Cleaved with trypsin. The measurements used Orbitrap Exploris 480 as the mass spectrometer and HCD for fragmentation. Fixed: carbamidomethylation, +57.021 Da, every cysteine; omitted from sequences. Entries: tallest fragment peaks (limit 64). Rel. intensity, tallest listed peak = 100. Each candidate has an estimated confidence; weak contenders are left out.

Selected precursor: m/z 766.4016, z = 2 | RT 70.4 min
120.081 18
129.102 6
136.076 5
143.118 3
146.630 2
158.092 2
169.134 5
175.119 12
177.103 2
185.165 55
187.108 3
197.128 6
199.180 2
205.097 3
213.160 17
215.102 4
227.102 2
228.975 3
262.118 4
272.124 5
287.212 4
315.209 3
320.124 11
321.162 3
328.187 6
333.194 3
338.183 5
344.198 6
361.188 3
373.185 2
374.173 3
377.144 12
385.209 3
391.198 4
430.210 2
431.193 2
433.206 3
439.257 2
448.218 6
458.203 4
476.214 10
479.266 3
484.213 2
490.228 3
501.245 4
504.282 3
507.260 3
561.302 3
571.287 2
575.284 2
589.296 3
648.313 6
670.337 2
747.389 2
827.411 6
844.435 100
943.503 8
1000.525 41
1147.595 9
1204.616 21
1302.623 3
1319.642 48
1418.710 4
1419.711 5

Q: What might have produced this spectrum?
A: IVDGFGVPVFYYR
Confidence: 0.99

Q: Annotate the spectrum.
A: 120.081 is immonium F; 136.076 is immonium Y; 158.092 is y1-17; 169.134 is int VP-28; 175.119 is y1; 177.103 is int GF-28; 185.165 is a2; 187.108 is int VD-28; 197.128 is int VP; 205.097 is int GF; 213.160 is b2; 215.102 is int VD; 262.118 is int GFG; 272.124 is int VDG; 320.124 is int DGF; 328.187 is b3; 338.183 is y2; 344.198 is int PVF; 361.188 is int GFGV; 377.144 is int DGFG; 385.209 is b4; 501.245 is y3; 507.260 is int PVFY; 561.302 is a6; 571.287 is b6-18; 589.296 is b6; 648.313 is y4; 747.389 is y5; 827.411 is y6-17; 844.435 is y6; 943.503 is y7; 1000.525 is y8; 1147.595 is y9; 1204.616 is y10; 1302.623 is y11-17; 1319.642 is y11; 1418.710 is y12; 1419.711 is y12 13C

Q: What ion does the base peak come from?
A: Assignment for m/z 844.435: y6, i.e. the last 6 residues (PVFYYR), charge 1+.

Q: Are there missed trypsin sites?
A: No site was missed.

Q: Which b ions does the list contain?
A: b2, b3, b4 and b6.